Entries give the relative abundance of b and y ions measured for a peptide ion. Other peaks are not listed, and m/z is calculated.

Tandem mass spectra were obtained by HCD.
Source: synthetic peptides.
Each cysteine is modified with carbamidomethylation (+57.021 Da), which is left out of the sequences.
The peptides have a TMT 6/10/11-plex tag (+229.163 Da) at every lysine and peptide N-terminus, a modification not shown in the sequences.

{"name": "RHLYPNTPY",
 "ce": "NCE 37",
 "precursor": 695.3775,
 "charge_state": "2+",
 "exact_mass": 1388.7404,
 "mass_to_charge": [182.081, 279.134, 380.182, 386.271, 400.242, 448.769, 505.790, 523.330, 556.314, 591.277, 604.841, 636.414, 799.478, 1010.573, 1111.621],
 "i": [6, 100, 9, 18, 26, 16, 55, 14, 6, 5, 1, 23, 37, 21, 3],
 "ion": ["y1", "y2", "y3", "b1", "b4^2", "b5^2", "b6^2", "b2", "b7^2", "y5", "b8^2", "b3", "b4", "b6", "b7"]}

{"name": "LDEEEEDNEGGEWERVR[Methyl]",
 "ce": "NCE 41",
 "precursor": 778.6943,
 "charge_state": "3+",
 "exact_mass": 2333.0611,
 "mass_to_charge": [189.135, 222.656, 288.203, 343.254, 380.217, 444.304, 458.281, 473.249, 501.759, 566.281, 573.347, 587.324, 623.302, 680.816, 716.366, 745.337, 759.426, 809.858, 845.409, 874.380, 938.901, 945.490, 974.452, 996.414, 1002.512, 1023.940, 1089.479, 1203.521, 1332.564],
 "i": [100, 36, 22, 31, 31, 13, 100, 10, 68, 13, 6, 78, 89, 17, 96, 12, 10, 11, 77, 7, 19, 7, 28, 8, 14, 5, 67, 9, 5],
 "ion": ["y1", "y3^2", "y2", "b1", "y5^2", "y3", "b2", "y7^2", "y8^2", "y9^2", "y4", "b3", "y10^2", "y11^2", "b4", "y12^2", "y5", "y13^2", "b5", "y14^2", "y15^2", "y7", "b6", "y16^2", "y8", "b15^2", "b7", "b8", "b9"]}

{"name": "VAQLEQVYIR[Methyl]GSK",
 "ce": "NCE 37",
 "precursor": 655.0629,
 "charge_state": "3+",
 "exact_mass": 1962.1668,
 "mass_to_charge": [329.239, 345.727, 376.276, 400.276, 402.269, 463.308, 483.800, 520.329, 528.334, 533.335, 597.364, 641.418, 661.885, 690.446, 718.427, 722.430, 770.461, 782.456, 817.975, 898.520, 966.593, 997.588, 1065.662, 1160.651, 1193.720, 1273.735, 1322.763, 1435.847, 1634.943],
 "i": [69, 3, 16, 30, 3, 14, 7, 100, 54, 6, 42, 41, 21, 3, 22, 7, 45, 25, 94, 43, 8, 26, 4, 15, 4, 5, 5, 5, 2],
 "ion": ["b1", "y4^2", "y1", "b2", "y5^2", "y2", "y6^2", "y3", "b3", "y7^2", "y8^2", "b4", "y9^2", "y4", "y10^2", "b10^2", "b5", "y11^2", "y12^2", "b6", "y6", "b7", "y7", "b8", "y8", "b9", "y9", "y10", "y12"]}

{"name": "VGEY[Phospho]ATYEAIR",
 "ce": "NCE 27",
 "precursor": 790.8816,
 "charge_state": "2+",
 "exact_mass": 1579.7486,
 "mass_to_charge": [175.119, 288.203, 329.239, 359.240, 386.260, 488.283, 515.303, 752.394, 829.369, 930.417, 1066.460, 1093.480, 1195.503, 1222.523, 1252.525, 1293.560, 1406.644],
 "i": [68, 10, 100, 55, 12, 10, 20, 7, 6, 11, 10, 8, 10, 31, 56, 23, 31],
 "ion": ["y1", "y2", "b1", "y3", "b2", "y4", "b3", "y6", "b5", "b6", "y8", "b7", "y9", "b8", "y10", "b9", "b10"]}

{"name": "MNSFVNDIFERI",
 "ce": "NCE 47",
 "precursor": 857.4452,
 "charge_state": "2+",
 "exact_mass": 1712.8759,
 "mass_to_charge": [132.102, 288.203, 361.211, 417.246, 475.254, 562.286, 564.314, 677.398, 709.354, 808.422, 922.465, 1037.492],
 "i": [4, 44, 60, 6, 55, 100, 100, 35, 78, 23, 7, 38],
 "ion": ["y1", "y2", "b1", "y3", "b2", "b3", "y4", "y5", "b4", "b5", "b6", "b7"]}

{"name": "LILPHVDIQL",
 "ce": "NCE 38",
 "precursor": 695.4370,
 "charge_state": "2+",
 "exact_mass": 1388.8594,
 "mass_to_charge": [260.160, 343.254, 402.271, 451.805, 456.338, 509.318, 565.860, 569.422, 629.890, 666.475, 803.534, 1017.629],
 "i": [3, 6, 43, 7, 16, 100, 6, 54, 2, 6, 5, 2],
 "ion": ["y2", "b1", "b5^2", "b6^2", "b2", "b7^2", "b8^2", "b3", "b9^2", "b4", "b5", "b7"]}

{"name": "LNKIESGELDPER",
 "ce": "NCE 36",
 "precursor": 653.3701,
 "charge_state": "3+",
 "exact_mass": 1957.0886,
 "mass_to_charge": [175.119, 343.254, 401.214, 407.781, 457.297, 464.323, 516.241, 528.845, 572.361, 600.871, 629.325, 665.393, 721.935, 779.448, 808.428, 815.389, 892.496],
 "i": [26, 4, 100, 6, 2, 6, 1, 9, 3, 4, 2, 16, 5, 66, 2, 1, 2],
 "ion": ["y1", "b1", "y3", "b3^2", "b2", "b4^2", "y4", "b5^2", "b6^2", "b7^2", "y5", "b8^2", "b9^2", "b10^2", "y12^2", "y7", "b12^2"]}